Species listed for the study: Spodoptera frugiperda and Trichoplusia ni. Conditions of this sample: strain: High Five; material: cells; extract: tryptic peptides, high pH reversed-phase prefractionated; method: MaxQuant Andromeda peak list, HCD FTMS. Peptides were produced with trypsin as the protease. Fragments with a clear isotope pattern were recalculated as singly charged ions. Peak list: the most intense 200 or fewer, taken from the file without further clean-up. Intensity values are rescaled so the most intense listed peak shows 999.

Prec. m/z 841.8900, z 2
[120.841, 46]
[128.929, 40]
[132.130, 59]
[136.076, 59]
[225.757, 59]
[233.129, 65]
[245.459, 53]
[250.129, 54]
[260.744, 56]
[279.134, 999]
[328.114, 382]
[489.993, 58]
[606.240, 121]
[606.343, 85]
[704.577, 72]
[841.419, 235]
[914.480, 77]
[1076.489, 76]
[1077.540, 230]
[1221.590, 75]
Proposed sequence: KNLIANMEYPDDPY
Chance of being right: 0.60
Identified fragments:
279.134: y2
606.240: y5
914.480: b8
1077.540: b9
328.114: PDD internal
136.076: immonium Y